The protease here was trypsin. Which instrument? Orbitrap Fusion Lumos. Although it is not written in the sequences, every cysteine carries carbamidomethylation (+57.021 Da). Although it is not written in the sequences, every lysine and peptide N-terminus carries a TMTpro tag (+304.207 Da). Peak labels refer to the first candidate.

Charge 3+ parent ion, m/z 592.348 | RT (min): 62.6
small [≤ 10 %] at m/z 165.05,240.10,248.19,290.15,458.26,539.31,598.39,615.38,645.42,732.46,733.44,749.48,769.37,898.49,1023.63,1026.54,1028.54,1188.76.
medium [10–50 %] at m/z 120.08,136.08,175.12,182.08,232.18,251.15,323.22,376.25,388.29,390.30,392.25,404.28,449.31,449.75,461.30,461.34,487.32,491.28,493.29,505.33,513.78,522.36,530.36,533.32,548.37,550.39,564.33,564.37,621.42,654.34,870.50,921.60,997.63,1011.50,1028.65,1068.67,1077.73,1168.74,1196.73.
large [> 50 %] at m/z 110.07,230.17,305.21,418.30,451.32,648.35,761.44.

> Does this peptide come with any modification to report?
No modification to report.

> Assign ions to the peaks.
110.07 imm. H; 305.21 whole tag; 390.30 a_1+; 418.30 b_1+; 449.75 b_5++; 451.32 y_1+; 505.33 a_2+; 513.78 b_6++; 533.32 b_2+; 550.39 y_2+; 621.42 y_3+; 648.35 b_3+; 732.46 y_4-NH3+; 733.44 a_4+; 749.48 y_4+; 761.44 b_4+; 870.50 a_5+; 898.49 b_5+; 1026.54 b_6+

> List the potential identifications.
{"LDDLHQQAVK": "99%"}